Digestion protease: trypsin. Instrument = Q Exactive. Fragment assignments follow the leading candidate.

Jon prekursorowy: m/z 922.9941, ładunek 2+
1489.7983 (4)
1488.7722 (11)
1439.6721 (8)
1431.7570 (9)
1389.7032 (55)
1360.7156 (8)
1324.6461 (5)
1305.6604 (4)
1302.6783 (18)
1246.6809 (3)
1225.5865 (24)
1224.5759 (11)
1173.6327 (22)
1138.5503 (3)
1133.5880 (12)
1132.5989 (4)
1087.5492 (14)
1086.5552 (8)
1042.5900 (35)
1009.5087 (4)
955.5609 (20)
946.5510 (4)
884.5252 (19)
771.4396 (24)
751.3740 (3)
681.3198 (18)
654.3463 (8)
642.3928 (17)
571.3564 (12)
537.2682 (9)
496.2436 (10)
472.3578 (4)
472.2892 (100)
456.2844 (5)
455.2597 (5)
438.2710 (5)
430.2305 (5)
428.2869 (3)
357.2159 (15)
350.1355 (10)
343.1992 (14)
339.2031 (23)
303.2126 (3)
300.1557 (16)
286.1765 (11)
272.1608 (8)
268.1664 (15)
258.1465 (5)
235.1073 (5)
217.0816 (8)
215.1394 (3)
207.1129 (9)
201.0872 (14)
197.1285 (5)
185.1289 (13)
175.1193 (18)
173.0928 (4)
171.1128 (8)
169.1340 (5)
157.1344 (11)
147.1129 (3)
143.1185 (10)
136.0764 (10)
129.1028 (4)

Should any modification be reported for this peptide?
No.

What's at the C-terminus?
R, that is, arginine.

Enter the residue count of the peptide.
18 residues long.

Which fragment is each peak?
175.12 = y1; 472.29 = y4; 571.36 = y5; 642.39 = y6; 771.44 = y7; 884.53 = y8; 955.56 = y9; 1042.59 = y10; 1173.63 = y11; 1302.68 = y12; 1389.70 = y13; 1488.77 = y14; 185.13 = b2; 286.18 = b3; 357.22 = b4; 456.28 = b5; 455.26 = y4-NH3; 268.17 = b3-H2O; 339.20 = b4-H2O; 438.27 = b5-H2O; 654.35 = b7-H2O; 157.13 = a2; 428.29 = a5; 169.13 = internal-VP-CO; 173.09 = internal-TA; 197.13 = internal-VP; 201.09 = internal-EA; 215.14 = internal-LT; 217.08 = internal-SE; 272.16 = internal-TAV; 300.16 = internal-EAV

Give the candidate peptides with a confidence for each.
  ALTAVSEMSAIEAVPSIR | secure
Another precursor seems to contribute: GLSFDVSEDLVGGAAYDK, charge 2, m/z 921.95; its peaks: 147.11 = y1; 171.11 = b2; 258.15 = b3; 496.24 = y4; 681.32 = y7; 1224.58 = y12